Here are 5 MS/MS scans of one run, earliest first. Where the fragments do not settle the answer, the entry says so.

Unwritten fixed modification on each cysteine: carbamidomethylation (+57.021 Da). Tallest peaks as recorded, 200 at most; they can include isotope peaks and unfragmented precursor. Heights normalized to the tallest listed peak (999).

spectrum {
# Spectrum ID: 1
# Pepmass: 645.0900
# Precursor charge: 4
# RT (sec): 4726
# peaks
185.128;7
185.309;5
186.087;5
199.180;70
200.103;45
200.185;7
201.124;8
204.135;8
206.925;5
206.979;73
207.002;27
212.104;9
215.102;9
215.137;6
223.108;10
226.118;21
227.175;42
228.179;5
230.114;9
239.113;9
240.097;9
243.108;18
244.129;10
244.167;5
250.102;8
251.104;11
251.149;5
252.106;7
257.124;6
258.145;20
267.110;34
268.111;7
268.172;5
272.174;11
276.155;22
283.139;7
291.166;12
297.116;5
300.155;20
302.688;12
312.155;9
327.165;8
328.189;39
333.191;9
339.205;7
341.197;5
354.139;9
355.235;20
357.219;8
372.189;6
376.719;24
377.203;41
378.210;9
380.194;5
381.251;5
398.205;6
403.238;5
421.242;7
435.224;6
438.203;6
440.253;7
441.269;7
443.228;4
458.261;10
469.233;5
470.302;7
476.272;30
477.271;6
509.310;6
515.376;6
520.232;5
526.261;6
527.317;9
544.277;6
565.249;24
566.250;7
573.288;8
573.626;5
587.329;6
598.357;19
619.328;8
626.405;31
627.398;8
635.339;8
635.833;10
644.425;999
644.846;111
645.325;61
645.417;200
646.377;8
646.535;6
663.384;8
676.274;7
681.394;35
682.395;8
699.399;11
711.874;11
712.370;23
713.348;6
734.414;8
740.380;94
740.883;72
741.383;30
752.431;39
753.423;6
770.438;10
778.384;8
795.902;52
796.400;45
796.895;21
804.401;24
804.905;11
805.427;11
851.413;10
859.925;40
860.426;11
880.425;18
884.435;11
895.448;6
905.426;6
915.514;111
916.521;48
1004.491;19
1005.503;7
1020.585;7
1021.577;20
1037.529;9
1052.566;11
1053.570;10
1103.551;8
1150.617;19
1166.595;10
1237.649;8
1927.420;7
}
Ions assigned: {"276.155": "y2+ +EK", "377.203": "y3+ +T", "476.272": "y4+ +V", "915.514": "y9+", "458.261": "y9++", "1052.566": "y10+ +H", "1166.595": "y11+ +N", "1237.649": "y12+ +A", "619.328": "y12++", "711.874": "y14++ +GQ", "740.380": "y15++ +G", "804.401": "y16++ +Q", "227.175": "b2+ +LL", "355.235": "b3+ +Q", "527.317": "b5+ +TA", "598.357": "b6+ +A", "699.399": "b7+ +T", "770.438": "b8+ +A", "258.145": "y2-H2O+", "795.902": "y16-NH3++", "859.925": "y17-NH3++", "895.448": "y18-NH3++", "509.310": "b5-H2O+", "681.394": "b7-H2O+", "752.431": "b8-H2O+", "753.423": "b8-NH3+", "199.180": "a2+", "186.087": "internal QG", "200.103": "internal AQ", "201.124": "internal VT", "212.104": "internal QT-H2O", "226.118": "internal TAA-H2O", "230.114": "internal QT", "243.108": "internal QGG", "244.129": "internal TAA", "252.106": "internal NH", "257.124": "internal QQ", "372.189": "internal QTAA", "200.185": "a2+ 13C", "228.179": "b2+ 13C", "477.271": "y4+ 13C", "682.395": "b7-H2O+ 13C", "712.370": "y14++ 13C", "740.883": "y15++ 13C", "741.383": "y15++ 13C2", "796.400": "y16-NH3++ 13C", "796.895": "y16-NH3++ 13C2", "804.905": "y16++ 13C", "860.426": "y17-NH3++ 13C", "916.521": "y9+ 13C", "1053.570": "y10+ 13C"}
Rank 1: LLQTAATAAQQGGQANHPTAAVVTEK picked at isotope +1
Confidence in the match: 80%
Other contenders: LLQTAATAAQ[+0.9840]QGGQANHPTAAVVTEK - 5%
Source protein: Signal transducer and activator of transcription 3 (STAT3, P40763)
Measured neutral mass: 2576.331 Da (M+1 peak)

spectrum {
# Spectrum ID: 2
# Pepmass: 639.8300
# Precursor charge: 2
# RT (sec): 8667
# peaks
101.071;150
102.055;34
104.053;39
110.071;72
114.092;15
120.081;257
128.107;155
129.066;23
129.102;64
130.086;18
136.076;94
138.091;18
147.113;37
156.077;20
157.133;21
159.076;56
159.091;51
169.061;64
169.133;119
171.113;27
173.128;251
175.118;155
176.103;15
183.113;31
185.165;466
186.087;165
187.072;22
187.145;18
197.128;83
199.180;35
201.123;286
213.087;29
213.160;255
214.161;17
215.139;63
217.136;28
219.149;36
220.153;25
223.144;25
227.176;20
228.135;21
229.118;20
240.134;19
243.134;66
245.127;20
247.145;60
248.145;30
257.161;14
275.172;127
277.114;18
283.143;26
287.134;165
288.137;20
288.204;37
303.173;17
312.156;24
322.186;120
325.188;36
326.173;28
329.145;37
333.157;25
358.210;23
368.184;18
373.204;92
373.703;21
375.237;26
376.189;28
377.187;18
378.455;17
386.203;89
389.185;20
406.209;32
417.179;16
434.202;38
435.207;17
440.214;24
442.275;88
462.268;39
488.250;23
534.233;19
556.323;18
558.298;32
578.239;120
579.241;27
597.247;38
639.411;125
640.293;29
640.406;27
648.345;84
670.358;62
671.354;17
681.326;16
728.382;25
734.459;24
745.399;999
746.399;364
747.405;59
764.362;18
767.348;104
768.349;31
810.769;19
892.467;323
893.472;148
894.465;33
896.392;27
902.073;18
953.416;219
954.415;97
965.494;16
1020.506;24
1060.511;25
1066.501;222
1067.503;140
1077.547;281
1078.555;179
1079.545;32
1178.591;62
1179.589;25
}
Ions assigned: {"175.118": "y1+ +R", "288.204": "y2+ +L", "375.237": "y3+ +S", "462.268": "y4+ +S", "648.345": "y5+ +W", "745.399": "y6+ +P", "373.204": "y6++", "892.467": "y7+ +F", "1077.547": "y9+ +GQ", "1178.591": "y10+ +T", "201.123": "b2+ +VT", "386.203": "b4+ +GQ", "358.210": "y3-NH3+", "1060.511": "y9-NH3+", "183.113": "b2-H2O+", "240.134": "b3-H2O+", "173.128": "a2+", "159.076": "internal TG", "186.087": "internal GQ", "245.127": "internal FP", "287.134": "internal TGQ", "333.157": "internal GQF", "434.202": "internal TGQF", "101.071": "imm Q", "120.081": "imm F", "159.091": "imm W", "288.137": "internal TGQ 13C", "373.703": "y6++ 13C", "435.207": "internal TGQF 13C", "746.399": "y6+ 13C", "747.405": "y6+ 13C2", "893.472": "y7+ 13C", "1078.555": "y9+ 13C", "1179.589": "y10+ 13C"}
Rank 1: VTGQFPWSSLR picked at isotope +1
Confidence in the match: 90%
Source protein: Sorting and assembly machinery component 50 homolog (SAMM50, Q9Y512)
Measured neutral mass: 1277.645 Da (M+1 peak)
Order not shown by the fragments: G3-Q4

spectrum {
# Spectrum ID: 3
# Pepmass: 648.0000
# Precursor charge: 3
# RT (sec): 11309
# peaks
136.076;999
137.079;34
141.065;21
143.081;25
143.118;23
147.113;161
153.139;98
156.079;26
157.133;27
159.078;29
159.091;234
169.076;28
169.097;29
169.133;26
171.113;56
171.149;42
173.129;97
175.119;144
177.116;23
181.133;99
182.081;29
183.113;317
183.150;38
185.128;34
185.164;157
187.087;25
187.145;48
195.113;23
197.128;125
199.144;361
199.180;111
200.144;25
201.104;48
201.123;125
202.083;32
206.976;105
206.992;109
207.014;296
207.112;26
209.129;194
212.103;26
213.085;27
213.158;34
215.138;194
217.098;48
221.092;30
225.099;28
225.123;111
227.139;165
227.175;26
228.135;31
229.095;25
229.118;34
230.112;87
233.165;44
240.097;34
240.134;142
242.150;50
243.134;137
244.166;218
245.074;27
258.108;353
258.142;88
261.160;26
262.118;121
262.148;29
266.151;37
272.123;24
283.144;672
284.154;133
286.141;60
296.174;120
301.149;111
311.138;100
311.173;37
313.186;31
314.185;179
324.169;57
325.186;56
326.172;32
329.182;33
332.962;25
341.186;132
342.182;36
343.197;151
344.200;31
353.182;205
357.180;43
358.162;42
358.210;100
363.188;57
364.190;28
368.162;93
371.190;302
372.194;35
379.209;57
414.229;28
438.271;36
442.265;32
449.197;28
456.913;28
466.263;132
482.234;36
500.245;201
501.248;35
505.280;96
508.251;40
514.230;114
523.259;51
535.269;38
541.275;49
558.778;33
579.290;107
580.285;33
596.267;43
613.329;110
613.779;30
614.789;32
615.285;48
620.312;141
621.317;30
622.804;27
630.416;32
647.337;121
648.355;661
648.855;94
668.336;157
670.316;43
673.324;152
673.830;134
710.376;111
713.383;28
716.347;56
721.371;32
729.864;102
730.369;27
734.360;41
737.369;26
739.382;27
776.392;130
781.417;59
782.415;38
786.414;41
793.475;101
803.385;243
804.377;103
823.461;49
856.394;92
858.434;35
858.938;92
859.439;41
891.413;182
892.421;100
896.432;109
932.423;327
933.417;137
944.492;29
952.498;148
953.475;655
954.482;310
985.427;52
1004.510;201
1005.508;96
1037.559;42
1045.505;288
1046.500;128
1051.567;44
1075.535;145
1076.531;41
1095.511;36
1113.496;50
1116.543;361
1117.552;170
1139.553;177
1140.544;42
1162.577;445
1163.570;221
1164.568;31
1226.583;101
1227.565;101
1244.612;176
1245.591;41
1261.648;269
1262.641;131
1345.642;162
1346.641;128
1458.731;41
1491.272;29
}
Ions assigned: {"175.119": "y1+ +R", "379.209": "y3+ +GF", "508.251": "y4+ +E", "579.290": "y5+ +A", "716.347": "y6+ +H", "803.385": "y7+ +S", "932.423": "y8+ +E", "1045.505": "y9+ +L", "523.259": "y9++", "1116.543": "y10+ +A", "558.778": "y10++", "1244.612": "y11+ +Q", "622.804": "y11++", "1345.642": "y12+ +T", "673.324": "y12++", "1458.731": "y13+ +L", "729.864": "y13++", "786.414": "y14++ +L", "858.434": "y16++ +GS", "227.139": "b2+ +[+42.0106]-LA", "371.190": "b4+ +GS", "1226.583": "y11-H2O+", "1227.565": "y11-NH3+", "209.129": "b2-H2O+", "266.151": "b3-H2O+", "353.182": "b4-H2O+", "466.263": "b5-H2O+", "199.144": "a2+", "343.197": "a4+", "240.097": "internal AEG-H2O", "258.108": "internal AEG", "301.149": "internal TQA", "313.186": "internal QAL", "329.182": "internal AGSL", "344.200": "a4+ 13C", "372.194": "b4+ 13C", "673.830": "y12++ 13C", "730.369": "y13++ 13C", "1046.500": "y9+ 13C", "1117.552": "y10+ 13C", "1346.641": "y12+ 13C"}
Rank 1: [+42.0106]-LAGSLLTQALESHAEGFR
Confidence in the match: 90%
Source protein: Mannosyl-oligosaccharide glucosidase (MOGS, Q13724)
Measured neutral mass: 1940.978 Da
Order not shown by the fragments: L1-A2, G3-S4, G16-F17

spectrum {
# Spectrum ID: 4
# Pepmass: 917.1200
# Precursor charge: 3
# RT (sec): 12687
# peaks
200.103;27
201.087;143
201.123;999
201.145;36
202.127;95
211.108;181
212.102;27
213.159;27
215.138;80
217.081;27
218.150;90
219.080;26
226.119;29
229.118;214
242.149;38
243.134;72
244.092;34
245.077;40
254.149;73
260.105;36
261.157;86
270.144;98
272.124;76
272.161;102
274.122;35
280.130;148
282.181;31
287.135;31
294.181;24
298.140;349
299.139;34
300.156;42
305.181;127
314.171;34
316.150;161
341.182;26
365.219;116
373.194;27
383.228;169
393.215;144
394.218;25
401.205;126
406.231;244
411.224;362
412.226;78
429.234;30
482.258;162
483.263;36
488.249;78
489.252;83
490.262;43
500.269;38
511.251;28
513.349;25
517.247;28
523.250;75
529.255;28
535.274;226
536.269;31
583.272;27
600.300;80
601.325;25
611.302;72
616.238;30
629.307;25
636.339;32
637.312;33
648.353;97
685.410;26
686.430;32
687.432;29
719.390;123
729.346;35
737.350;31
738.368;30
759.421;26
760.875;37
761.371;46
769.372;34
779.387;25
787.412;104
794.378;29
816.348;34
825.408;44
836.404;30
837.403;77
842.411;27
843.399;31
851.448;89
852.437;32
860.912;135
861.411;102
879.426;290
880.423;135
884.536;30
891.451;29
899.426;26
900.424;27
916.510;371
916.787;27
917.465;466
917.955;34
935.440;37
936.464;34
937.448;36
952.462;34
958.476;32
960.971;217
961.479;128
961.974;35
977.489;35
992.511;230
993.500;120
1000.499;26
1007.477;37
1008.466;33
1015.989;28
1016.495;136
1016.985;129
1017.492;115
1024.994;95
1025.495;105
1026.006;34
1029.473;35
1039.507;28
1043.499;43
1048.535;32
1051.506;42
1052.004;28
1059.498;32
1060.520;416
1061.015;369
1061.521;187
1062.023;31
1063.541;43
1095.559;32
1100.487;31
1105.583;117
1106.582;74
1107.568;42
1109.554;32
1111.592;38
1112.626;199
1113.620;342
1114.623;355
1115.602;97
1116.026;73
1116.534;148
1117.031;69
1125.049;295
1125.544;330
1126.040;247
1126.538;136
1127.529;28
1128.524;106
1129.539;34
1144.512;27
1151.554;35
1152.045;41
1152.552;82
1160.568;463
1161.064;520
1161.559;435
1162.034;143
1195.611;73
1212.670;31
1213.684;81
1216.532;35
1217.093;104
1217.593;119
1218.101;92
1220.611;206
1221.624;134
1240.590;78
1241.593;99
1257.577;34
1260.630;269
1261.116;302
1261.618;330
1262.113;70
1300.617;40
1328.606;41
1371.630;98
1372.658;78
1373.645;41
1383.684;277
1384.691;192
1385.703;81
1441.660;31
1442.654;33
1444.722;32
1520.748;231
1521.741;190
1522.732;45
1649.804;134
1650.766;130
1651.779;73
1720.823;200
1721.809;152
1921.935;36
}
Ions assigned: {"218.150": "y2+ +AK", "305.181": "y3+ +S", "406.231": "y4+ +T", "535.274": "y5+ +E", "648.353": "y6+ +I", "719.390": "y7+ +A", "879.426": "y8+ +C", "992.511": "y9+ +L", "1105.583": "y10+ +I", "1220.611": "y11+ +D", "1383.684": "y12+ +Y", "1520.748": "y13+ +H", "760.875": "y13++", "1649.804": "y14+ +E", "825.408": "y14++", "1720.823": "y15+ +A", "860.912": "y15++", "960.971": "y17++ +SL", "1024.994": "y18++ +Q", "1060.520": "y19++ +A", "1125.049": "y20++ +E", "1160.568": "y21++ +A", "1217.093": "y22++ +L", "1260.630": "y23++ +S", "229.118": "b2+ +EV", "316.150": "b3+ +S", "429.234": "b4+ +L", "500.269": "b5+ +A", "629.307": "b6+ +E", "488.249": "y9-NH3++", "952.462": "y17-NH3++", "1015.989": "y18-H2O++", "1016.495": "y18-NH3++", "1051.506": "y19-H2O++", "1116.026": "y20-H2O++", "1116.534": "y20-NH3++", "1151.554": "y21-H2O++", "211.108": "b2-H2O+", "298.140": "b3-H2O+", "411.224": "b4-H2O+", "482.258": "b5-H2O+", "611.302": "b6-H2O+", "1257.577": "b23-NH3++", "201.123": "a2+", "916.787": "prec+++", "200.103": "internal AQ", "201.087": "internal AE", "215.138": "internal IE-CO", "243.134": "internal IE", "254.149": "internal SLA-H2O", "272.124": "internal AEA", "272.161": "internal SLA", "274.122": "internal LC", "287.135": "internal AQS", "314.171": "internal LAE", "401.205": "internal SLAE", "202.127": "a2+ 13C", "412.226": "b4-H2O+ 13C", "483.263": "b5-H2O+ 13C", "761.371": "y13++ 13C", "861.411": "y15++ 13C", "880.423": "y8+ 13C", "961.479": "y17++ 13C", "961.974": "y17++ 13C2", "1025.495": "y18++ 13C", "1026.006": "y18++ 13C2", "1052.004": "y19-H2O++ 13C", "1061.015": "y19++ 13C", "1061.521": "y19++ 13C2", "1062.023": "y19++ 13C3", "1106.582": "y10+ 13C", "1117.031": "y20-NH3++ 13C", "1125.544": "y20++ 13C", "1126.040": "y20++ 13C2", "1126.538": "y20++ 13C3", "1161.064": "y21++ 13C", "1161.559": "y21++ 13C2", "1217.593": "y22++ 13C", "1218.101": "y22++ 13C2", "1221.624": "y11+ 13C", "1384.691": "y12+ 13C", "1385.703": "y12+ 13C2", "1521.741": "y13+ 13C", "1522.732": "y13+ 13C2"}
Rank 1: EVSLAEAQSLAEHYDILCAIETSAK picked at isotope +1
Confidence in the match: 90%
Source protein: Ras-related protein Rab-43 (RAB43, Q86YS6)
Measured neutral mass: 2748.338 Da (M+1 peak)
Order not shown by the fragments: E1-V2, S9-L10, A24-K25

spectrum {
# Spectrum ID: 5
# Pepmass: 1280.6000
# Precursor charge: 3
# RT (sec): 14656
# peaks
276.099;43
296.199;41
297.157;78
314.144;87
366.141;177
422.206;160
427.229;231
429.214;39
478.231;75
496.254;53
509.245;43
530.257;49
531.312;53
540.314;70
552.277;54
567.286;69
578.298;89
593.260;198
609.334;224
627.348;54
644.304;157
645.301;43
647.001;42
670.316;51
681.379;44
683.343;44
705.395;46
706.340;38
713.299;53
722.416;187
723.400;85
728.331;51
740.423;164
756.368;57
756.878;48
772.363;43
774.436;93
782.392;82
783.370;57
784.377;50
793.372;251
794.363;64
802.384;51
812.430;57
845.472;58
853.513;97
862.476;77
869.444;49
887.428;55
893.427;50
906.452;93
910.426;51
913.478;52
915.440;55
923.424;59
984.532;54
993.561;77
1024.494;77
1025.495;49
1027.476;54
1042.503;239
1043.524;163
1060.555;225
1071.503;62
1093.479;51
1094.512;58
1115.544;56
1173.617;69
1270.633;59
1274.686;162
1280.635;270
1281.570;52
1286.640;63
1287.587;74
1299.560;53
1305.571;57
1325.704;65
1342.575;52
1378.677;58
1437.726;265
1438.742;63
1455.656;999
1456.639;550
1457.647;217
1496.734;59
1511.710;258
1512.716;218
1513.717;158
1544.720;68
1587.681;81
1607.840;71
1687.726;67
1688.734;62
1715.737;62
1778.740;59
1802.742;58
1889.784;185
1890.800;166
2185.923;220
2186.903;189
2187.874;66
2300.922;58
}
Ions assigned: {"478.231": "y4+", "593.260": "y5+ +D", "706.340": "y6+ +L", "793.372": "y7+ +S", "906.452": "y8+ +L", "1455.656": "y12+", "728.331": "y12++", "1687.726": "y14+ +TM", "1802.742": "y15+ +D", "1889.784": "y16+ +S", "2185.923": "y19+ +PAQ", "1093.479": "y19++", "314.144": "b3+ +NAQ", "427.229": "b4+ +L", "540.314": "b5+ +L", "627.348": "b6+ +S", "740.423": "b7+ +L", "853.513": "b8+ +I", "609.334": "b6-H2O+", "722.416": "b7-H2O+", "723.400": "b7-NH3+", "993.561": "b10-H2O+", "297.157": "internal PAQ", "644.304": "internal PSTMLN", "1688.734": "y14+ 13C", "1890.800": "y16+ 13C"}
Rank 1: NAQLLSLISAPSTMLNPAQSDTMPCEYLSLDAMEK
Confidence in the match: 90%
Source protein: Nck-associated protein 1 (NCKAP1, Q9Y2A7)
Measured neutral mass: 3838.778 Da
Order not shown by the fragments: N1-Q3, S9-N16, P17-Q19, T22-M23, P24-Y27, A32-K35

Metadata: Organism of origin: Homo sapiens. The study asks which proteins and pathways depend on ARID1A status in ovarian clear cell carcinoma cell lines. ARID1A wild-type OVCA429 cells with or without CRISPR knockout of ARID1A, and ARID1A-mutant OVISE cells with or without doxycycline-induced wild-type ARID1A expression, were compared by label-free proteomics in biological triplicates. The sample: strain: OVISE; material: cultured cells; genotype: ARID1A mutant with tet-inducible wild-type ARID1A; treatment: vehicle (DMSO); time: 96 h; medium: RPMI 1640 with 10% fetal calf serum. The enzyme used for digestion was trypsin. The data were collected using HCD fragmentation.